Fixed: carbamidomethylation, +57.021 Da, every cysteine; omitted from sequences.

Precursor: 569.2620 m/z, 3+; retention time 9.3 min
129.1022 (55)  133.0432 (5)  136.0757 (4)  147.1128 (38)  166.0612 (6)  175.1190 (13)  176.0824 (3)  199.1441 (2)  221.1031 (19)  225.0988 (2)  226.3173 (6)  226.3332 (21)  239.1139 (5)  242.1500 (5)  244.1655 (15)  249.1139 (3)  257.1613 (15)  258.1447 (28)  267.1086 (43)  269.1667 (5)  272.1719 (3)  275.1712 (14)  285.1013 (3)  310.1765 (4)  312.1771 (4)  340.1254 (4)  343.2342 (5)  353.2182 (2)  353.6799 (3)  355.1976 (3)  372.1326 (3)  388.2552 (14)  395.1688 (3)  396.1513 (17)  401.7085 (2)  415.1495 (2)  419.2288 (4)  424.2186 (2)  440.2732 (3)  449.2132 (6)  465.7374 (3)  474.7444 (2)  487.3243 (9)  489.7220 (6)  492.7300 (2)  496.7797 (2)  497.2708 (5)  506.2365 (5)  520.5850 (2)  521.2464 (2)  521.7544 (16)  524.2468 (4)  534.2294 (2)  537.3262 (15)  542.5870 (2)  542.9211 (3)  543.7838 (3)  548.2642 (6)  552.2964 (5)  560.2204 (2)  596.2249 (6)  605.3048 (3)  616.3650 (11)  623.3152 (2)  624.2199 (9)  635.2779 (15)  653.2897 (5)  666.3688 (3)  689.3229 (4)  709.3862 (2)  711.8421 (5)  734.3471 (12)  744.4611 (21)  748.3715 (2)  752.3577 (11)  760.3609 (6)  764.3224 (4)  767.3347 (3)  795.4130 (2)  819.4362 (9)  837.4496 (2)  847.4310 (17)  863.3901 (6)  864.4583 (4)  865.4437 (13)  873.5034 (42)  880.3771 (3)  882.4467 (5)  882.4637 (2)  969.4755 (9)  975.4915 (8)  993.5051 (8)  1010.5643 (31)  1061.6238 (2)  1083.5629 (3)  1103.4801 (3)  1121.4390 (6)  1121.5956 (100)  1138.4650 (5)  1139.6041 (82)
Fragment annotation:
175.1190 y1 +R
312.1771 y2 +H
440.2732 y3 +K
537.3262 y4 +P
269.1667 y4++
666.3688 y5 +E
795.4130 y6 +E
882.4467 y7 +S
969.4755 y8 +S
285.1013 b2 +M(ox)H
624.2199 b5 +DSH
221.1031 b2-CH4SO
560.2204 b5-CH4SO
372.1326 a3
596.2249 a5
Candidate sequences:
  M(ox)HDSHLSSEEPKHR [0.90]
Chemical formula: C69H108N24O25S
Share of listed intensity explained: 10%
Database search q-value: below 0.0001
Neutral mass: 1704.764 Da

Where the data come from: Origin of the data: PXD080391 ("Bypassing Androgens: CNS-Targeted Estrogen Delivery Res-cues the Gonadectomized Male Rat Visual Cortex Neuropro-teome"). Sample origin: Rattus norvegicus. Recorded for this sample: strain: Brown Norway; material: visual cortex; treatment: orchiectomy. The peptides come from proteins digested with trypsin. Run on Orbitrap Exploris 480.